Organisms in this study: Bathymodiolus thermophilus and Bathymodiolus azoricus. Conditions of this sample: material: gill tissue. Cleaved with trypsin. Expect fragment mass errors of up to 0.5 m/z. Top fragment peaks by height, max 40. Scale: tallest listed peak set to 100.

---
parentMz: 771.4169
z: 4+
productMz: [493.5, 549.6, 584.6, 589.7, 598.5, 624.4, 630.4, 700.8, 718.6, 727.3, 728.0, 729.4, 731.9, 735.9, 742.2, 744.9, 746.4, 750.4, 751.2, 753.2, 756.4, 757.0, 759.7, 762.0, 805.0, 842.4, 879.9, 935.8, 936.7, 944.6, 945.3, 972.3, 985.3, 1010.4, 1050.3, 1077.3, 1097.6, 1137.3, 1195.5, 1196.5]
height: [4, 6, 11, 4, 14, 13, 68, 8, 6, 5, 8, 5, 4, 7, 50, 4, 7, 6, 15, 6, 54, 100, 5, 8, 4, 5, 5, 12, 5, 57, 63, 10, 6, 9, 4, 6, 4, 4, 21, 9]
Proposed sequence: GKYPYNFDPIPANTHNLPLNSGLLVLSK
Confidence: 90%
Formula: C143H220N36O40; Calculated monoisotopic mass: 3081.6288 Da; Bond coverage: 7 of 27; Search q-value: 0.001
Ions assigned:
* 493.5 = b8^2
* 598.5 = b10^2
* 630.4 = y18^3
* 729.4 = y7
* 753.2 = y14^2
* 756.4 = b20^3
* 935.8 = y18-H2O^2 or y18-NH3^2
* 944.6 = y18^2
* 972.3 = b17^2
* 985.3 = b8
* 1077.3 = b19^2
* 1195.5 = b10
* 1196.5 = b10 M+1